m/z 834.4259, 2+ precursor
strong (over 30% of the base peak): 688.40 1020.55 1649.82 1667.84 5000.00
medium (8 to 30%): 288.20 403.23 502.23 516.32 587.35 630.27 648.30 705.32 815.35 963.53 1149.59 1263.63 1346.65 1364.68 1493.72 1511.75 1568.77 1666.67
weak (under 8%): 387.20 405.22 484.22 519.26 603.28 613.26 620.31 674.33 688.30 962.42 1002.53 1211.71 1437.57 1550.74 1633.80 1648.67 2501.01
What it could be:
* VGFTNQGEFTALDIR | very high
PTMs: none; Formula: C74H114N20O24; Calculated mass: 1666.8315 Da; Matched intensity: 48%; Stretches of unproven order: Q6-F9
What each peak is:
288.20	y2
387.20	b4-H2O
403.23	y3
405.22	b4
502.23	b5-NH3
516.32	y4
519.26	b5
587.35	y5
674.33	y12-NH3²⁺
688.40	y6
1149.59	y10
1263.63	y11
1364.68	y12
1493.72	b14
1511.75	y13
1568.77	y14
1667.84	precursor

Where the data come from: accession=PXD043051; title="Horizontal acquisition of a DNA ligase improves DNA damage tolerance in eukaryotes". Sample origin: Adineta vaga. Sample conditions: material: whole animal soluble protein extract. The digestion used trypsin. Spectra from timsTOF Pro.